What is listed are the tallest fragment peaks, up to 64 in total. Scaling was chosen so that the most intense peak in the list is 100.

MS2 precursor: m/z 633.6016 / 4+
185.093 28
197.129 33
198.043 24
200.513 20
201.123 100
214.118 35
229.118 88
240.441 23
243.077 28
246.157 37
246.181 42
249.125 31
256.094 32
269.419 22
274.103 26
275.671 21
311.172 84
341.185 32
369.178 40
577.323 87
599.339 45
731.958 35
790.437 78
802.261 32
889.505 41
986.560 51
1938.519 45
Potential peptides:
1) VETGVLKPGM[+15.9949]VVTFAPVNVTTEVK - 90%
Mods: oxidation on M10 | Calculated mass: 2530.3717 Da | Precursor error: +2.2 ppm | Intensity explained: 65% | Bonds covered: 7 of 23 | Observed mass: 2530.377 Da
Identified fragments:
185.093 28 unknown
197.129 33 internal-PV
198.043 24 unknown
200.513 20 unknown
201.123 100 a2
214.118 35 internal-VN
229.118 88 b2
240.441 23 unknown
243.077 28 unknown
246.157 37 unknown
246.181 42 y2
249.125 31 internal-TF
256.094 32 unknown
269.419 22 unknown
274.103 26 unknown
275.671 21 unknown
311.172 84 internal-PVN
341.185 32 unknown
369.178 40 b4-H2O
577.323 87 y5
599.339 45 b6
731.958 35 unknown
790.437 78 y7
802.261 32 unknown
889.505 41 y8
986.560 51 y9
1938.519 45 unknown

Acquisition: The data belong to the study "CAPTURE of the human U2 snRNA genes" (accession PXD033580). Sample source (organism): Homo sapiens. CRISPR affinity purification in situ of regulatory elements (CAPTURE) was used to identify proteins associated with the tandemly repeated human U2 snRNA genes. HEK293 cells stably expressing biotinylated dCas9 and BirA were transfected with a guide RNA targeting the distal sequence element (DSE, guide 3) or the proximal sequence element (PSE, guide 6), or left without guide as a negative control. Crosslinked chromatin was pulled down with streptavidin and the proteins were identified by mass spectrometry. Experimental condition: strain: HEK293 stably expressing dCas9BAP and BirA; material: crosslinked chromatin; treatment: PSE guide RNA (G6); time: 24 h after guide transfection; extract: streptavidin pull-down of biotinylated dCas9. The proteins had been digested by trypsin. Fragment spectra were generated by HCD and measured on Q Exactive.